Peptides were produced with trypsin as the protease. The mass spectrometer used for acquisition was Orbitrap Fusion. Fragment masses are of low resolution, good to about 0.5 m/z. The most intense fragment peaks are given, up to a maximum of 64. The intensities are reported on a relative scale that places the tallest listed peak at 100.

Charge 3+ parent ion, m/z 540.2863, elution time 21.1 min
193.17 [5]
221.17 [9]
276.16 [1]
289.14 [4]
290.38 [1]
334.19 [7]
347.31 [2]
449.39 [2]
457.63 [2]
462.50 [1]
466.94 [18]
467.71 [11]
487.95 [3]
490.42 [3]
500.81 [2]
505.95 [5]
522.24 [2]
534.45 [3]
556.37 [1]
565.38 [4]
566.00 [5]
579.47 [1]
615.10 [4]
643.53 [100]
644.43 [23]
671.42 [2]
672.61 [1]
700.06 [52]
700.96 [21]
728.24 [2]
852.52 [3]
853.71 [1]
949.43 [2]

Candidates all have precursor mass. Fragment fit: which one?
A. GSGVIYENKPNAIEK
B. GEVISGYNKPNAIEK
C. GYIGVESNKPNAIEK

Choice C, GYIGVESNKPNAIEK.

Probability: 0.99
Peak identities: 193.17 a(2), 221.17 b(2), 334.19 b(3), 490.42 b(5), 500.81 y(9)++, 534.45 prec-H2O+++, 565.38 y(10)++, 615.10 y(11)++, 643.53 y(12)++, 700.06 y(13)++